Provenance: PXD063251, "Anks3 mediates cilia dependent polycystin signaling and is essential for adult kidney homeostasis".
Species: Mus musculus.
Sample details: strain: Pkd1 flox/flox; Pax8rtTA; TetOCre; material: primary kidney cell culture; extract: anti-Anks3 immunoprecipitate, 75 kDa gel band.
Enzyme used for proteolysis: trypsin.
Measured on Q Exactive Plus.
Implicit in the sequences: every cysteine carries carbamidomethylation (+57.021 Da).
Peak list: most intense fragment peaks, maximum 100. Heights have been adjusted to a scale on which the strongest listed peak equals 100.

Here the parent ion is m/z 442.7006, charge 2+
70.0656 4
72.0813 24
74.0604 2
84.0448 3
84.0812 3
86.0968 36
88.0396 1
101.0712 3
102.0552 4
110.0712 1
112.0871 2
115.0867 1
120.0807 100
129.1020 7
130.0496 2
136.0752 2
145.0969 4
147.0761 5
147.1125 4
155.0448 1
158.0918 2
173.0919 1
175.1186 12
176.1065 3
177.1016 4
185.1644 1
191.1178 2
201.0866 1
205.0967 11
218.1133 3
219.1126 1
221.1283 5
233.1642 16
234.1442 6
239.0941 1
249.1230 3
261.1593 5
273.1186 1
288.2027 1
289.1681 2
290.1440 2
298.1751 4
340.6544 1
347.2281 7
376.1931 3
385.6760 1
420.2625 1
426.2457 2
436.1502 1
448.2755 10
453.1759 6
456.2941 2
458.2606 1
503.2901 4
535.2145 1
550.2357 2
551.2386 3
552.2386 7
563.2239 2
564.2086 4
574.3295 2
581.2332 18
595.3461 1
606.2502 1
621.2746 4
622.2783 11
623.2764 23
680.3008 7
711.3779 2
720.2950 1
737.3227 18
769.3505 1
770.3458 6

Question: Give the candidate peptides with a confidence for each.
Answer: FGVQM(diox)DR, 90%

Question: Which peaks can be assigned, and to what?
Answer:
m/z 120.08: F immonium
m/z 72.08: V immonium
m/z 737.32: y6+
m/z 581.23: y4+
m/z 175.12: y1+
m/z 205.10: b2+
m/z 680.30: y5+
m/z 453.18: y3+
m/z 177.10: a2+
m/z 564.21: y4-NH3+
m/z 84.04: Q-NH3 immonium
m/z 101.07: Q immonium
m/z 563.22: y4-H2O+
m/z 112.09: R-NH3 immonium
m/z 290.14: y2+
m/z 158.09: y1-NH3+
m/z 720.30: y6-NH3+
m/z 88.04: D immonium
m/z 340.65: y5++
m/z 273.12: y2-NH3+
m/z 436.15: y3-NH3+

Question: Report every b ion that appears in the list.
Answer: b2.

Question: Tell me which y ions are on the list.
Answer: y1, y2, y3, y4, y5 and y6.

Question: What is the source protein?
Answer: Src substrate cortactin (Cttn, Q60598), residues 125 to 131.

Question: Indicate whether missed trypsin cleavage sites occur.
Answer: No, none.